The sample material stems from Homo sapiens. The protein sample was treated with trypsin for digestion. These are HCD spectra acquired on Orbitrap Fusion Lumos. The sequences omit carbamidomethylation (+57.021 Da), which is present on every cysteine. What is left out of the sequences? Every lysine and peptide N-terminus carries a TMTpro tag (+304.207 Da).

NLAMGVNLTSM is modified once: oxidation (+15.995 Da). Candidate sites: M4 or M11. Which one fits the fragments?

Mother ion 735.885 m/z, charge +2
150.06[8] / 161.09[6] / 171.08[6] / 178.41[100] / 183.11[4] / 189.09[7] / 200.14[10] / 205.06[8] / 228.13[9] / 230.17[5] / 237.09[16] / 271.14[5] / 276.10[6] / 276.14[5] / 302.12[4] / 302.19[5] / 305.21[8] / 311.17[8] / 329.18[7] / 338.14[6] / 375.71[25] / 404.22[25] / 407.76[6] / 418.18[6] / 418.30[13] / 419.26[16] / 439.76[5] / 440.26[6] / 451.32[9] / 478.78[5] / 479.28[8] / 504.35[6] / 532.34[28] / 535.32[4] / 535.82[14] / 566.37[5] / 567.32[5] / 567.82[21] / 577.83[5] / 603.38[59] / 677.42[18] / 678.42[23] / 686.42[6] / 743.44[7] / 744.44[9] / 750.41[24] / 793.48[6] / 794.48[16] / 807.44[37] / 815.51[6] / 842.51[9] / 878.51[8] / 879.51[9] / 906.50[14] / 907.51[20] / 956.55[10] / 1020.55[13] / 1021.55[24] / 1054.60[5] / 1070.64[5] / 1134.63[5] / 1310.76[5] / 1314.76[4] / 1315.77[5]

Localization to M4 is in line with y(2) at 237.09, b(4) at 750.41 and b(5) at 807.44; localization to M11 is not. The modification is assigned to M4: NLAM[+15.9949]GVNLTSM.

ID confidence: confident
Labelled peaks: 150.06 y(1), 237.09 y(2), 271.14 GVN internal, 276.10 AM[+15.9949]G internal, 305.21 whole tag, 311.17 NLT-H2O internal, 329.18 NLT internal, 338.14 y(3), 418.18 M[+15.9949]GVN internal, 419.26 b(1), 504.35 a(2), 532.34 b(2), 603.38 b(3), 686.42 b(4)-CH4SO, 743.44 b(5)-CH4SO, 750.41 b(4), 807.44 b(5), 842.51 b(6)-CH4SO, 878.51 a(6), 879.51 a(6) M+1, 906.50 b(6), 956.55 b(7)-CH4SO, 1020.55 b(7)